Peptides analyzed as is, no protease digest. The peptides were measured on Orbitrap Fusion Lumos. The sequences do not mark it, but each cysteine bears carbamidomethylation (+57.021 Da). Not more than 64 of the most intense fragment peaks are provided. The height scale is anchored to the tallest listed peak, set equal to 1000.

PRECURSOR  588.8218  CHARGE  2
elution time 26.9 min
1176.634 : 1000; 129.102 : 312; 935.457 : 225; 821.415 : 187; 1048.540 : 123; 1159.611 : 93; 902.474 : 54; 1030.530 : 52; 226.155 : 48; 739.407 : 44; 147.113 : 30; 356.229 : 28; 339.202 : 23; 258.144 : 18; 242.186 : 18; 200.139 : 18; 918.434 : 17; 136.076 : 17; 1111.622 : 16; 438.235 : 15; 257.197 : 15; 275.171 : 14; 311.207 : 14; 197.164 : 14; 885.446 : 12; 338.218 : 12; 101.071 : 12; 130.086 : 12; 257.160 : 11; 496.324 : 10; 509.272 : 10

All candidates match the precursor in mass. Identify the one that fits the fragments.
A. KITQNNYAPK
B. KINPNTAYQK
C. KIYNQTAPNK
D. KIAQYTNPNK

Pick B, KINPNTAYQK.

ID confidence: 99%
Fragment ions:
147.113: y_1
275.171: y_2
438.235: y_3
509.272: y_4
821.415: y_7
935.457: y_8
1048.540: y_9
242.186: b_2
356.229: b_3
739.407: b_7
902.474: b_8
1030.530: b_9
129.102: y_1-H2O
130.086: y_1-NH3
257.160: y_2-H2O
258.144: y_2-NH3
918.434: y_8-NH3
338.218: b_3-H2O
339.202: b_3-NH3
885.446: b_8-NH3
1176.634: precursor
101.071: immonium Q
136.076: immonium Y